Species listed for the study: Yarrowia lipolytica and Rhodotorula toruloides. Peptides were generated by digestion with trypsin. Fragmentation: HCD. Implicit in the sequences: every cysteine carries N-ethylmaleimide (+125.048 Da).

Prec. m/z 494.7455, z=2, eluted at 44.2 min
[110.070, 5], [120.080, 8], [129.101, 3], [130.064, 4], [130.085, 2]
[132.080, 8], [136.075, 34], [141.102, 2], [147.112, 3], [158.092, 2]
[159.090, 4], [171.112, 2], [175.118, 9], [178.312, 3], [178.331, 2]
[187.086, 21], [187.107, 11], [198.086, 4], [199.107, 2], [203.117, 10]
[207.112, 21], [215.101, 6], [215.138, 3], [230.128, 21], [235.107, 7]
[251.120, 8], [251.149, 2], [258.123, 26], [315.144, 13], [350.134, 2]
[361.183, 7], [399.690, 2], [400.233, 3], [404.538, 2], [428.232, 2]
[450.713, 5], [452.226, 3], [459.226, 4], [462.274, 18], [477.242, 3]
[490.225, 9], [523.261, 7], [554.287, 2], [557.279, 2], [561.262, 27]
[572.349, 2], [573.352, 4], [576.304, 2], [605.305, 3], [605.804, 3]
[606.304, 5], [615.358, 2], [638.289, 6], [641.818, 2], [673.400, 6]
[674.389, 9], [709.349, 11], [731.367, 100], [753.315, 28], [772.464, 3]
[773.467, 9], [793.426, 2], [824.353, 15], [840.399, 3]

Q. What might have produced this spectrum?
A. AWGLAEADR
How sure: 0.99
Close rivals: nothing close

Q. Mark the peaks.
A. y7 (731.367); y5 (561.262); b2 (258.123); a2 (230.128); b3 (315.144); y1 (175.118); y4 (490.225); y3 (361.183); y8-NH3(2+) (450.713); y8(2+) (459.226); W immonium (159.090); a4 (400.233); int GL (171.112); y1-NH3 (158.092); b4 (428.232)

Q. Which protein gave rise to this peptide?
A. RHTO0S09e00760g1_1 (RHTO0S_09e00760g, A0A061BB47, Rhodotorula toruloides), residues 365 to 373; number of other genes with the same peptide: 2.

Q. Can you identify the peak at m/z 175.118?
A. m/z 175.118 is labelled y1, which refers to the last residue (R), charge 1+.

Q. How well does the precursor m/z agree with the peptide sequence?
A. Theoretical m/z = 494.7460, thus error = -1.0 ppm.